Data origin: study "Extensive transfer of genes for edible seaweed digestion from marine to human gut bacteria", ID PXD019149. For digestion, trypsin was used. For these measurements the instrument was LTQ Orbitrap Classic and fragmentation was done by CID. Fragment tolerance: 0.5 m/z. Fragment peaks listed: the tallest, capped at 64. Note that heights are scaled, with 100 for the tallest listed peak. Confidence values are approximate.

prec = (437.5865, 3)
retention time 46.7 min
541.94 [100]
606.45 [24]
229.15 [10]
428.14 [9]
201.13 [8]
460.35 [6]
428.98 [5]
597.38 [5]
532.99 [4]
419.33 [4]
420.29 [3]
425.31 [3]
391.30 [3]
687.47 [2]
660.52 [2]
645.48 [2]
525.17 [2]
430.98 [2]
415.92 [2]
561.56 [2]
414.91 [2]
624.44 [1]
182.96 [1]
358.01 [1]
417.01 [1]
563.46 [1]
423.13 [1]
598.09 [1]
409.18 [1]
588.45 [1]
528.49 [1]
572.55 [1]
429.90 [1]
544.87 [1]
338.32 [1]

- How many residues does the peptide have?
  Its length is 11 residues.

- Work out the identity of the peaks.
  201.13 [a2]; 229.15 [b2]; 460.35 [y8^2+]; 525.17 [y4]; 541.94 [y9^2+]; 597.38 [y10-H2O^2+]; 606.45 [y10^2+]; 687.47 [b6]

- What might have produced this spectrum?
  VEYPVVVLQHK, probability 0.99

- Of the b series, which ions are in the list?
  b2 and b6.

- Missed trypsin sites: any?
  None.

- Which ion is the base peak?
  m/z 541.94 = y9^2+; the last 9 residues (YPVVVLQHK), charge 2+.